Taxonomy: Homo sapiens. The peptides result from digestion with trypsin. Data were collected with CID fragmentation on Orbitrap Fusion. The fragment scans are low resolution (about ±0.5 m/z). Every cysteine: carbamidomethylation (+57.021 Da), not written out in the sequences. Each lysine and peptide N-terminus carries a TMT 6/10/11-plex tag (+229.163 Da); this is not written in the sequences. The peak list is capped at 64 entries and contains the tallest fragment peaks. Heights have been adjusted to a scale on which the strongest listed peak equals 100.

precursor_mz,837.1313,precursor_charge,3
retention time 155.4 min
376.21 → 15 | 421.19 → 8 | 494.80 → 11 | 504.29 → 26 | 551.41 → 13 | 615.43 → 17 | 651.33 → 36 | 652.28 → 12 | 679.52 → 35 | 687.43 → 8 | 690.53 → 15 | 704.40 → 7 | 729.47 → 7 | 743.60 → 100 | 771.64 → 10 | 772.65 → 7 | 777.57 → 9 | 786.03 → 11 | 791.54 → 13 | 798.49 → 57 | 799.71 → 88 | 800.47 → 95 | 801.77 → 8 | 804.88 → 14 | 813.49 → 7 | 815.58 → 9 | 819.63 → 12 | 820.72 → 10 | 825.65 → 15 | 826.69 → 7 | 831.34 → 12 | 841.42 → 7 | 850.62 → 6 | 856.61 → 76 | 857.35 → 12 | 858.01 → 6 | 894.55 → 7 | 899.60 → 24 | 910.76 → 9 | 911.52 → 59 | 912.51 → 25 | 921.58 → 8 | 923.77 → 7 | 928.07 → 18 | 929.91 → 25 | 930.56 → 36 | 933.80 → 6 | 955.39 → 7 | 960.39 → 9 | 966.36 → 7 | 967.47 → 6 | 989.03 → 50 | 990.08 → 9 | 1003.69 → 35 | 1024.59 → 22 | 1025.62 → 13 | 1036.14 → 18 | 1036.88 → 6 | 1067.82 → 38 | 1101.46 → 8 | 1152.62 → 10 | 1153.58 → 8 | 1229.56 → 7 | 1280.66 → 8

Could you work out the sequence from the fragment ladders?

For precursor m/z 837.1313 and charge 3+: neutral mass 2508.372 Da.

y series read C-terminus first; origin at water plus a proton (19.018):
y1 376.21: +357.19 = K(+229.16)
y2 504.29: +128.08 = Q
y3 651.33: +147.04 = F
y4 798.49: +147.16 = F
y5 911.52: +113.03 = L/I
y6 1024.59: +113.07 = L/I
y7 1152.62: +128.03 = Q
y8 1280.66: +128.04 = Q
What remains between the final y ion and the whole peptide (MH+)? 1228.72 = a stretch that the mass alone does not identify

In the b series, reading runs from the N-terminus and begins at a proton (1.007):
b ion 704.40: +703.39 = a stretch that the mass alone does not identify
b ion 841.42: +137.02 = H
b ion 1101.46: +260.04 = possibly E + M, or F + L/I, or L/I + M(+15.99), or P + Y
b ion 1229.56: +128.10 = Q

Partial sequence: [703.39]H[260.04]QQQLLFFQK. Leu and Ile weigh the same, so both are written L.

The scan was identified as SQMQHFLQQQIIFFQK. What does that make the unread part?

703.39: [TMT6plex]-SQMQ, 703.353 by calculation
260.04: FL, 260.152 by calculation
Whole peptide: calculated 2508.372 Da, measured 2508.372.

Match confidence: confident
Ion assignments: y1 (376.21); b5++ (421.19); b6++ (494.80); y2 (504.29); b7++ (551.41); b8++ (615.43); y3 (651.33); y3 M+1 (652.28); b9++ (679.52); b4 (704.40); b10++ (743.60); y4 (798.49); b11++ (799.71); precursor-H2O+++ (831.34); b5 (841.42); b12++ (856.61); y5 (911.52); y5 M+1 (912.51); b13++ (929.91); b14++ (1003.69); y6 (1024.59); y6 M+1 (1025.62); b15++ (1067.82); b7 (1101.46); y7 (1152.62); y7 M+1 (1153.58); b8 (1229.56); y8 (1280.66)